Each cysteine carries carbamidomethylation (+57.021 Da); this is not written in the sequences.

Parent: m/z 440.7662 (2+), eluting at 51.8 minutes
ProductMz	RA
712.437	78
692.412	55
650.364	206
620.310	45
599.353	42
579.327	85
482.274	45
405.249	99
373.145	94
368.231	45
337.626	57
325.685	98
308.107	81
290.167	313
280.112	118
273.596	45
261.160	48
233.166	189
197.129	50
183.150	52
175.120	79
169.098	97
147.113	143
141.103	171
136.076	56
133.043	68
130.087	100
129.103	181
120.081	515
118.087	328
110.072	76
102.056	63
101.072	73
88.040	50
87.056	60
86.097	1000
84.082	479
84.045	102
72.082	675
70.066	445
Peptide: APIRPDIV
Confidence in the match: 0.98
Modifications: none
Elemental formula: C40H69N11O11
Explained intensity: 53%
Protein's organism: Homo sapiens
Observed mass: 879.518 Da
Order not fixed by the main ion series: R4-D6
Peak labels: Imm-L/I (86.097); Imm-V (72.082); Imm-P (70.066); y1 (118.087); b6 (650.364); a2 (141.103); y7++ (405.249); b6++ (325.685); b2 (169.098); int PIRPD (579.327); y6 (712.437); int PIRPDI (692.412); Imm-D (88.040); int IRPD (482.274); y5 (599.353)

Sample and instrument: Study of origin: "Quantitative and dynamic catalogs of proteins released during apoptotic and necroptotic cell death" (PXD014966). Sample origin: Homo sapiens. Recorded for this sample: time: 3 h; method: label-free. Proteins were cut into peptides with trypsin. Frag. method: HCD.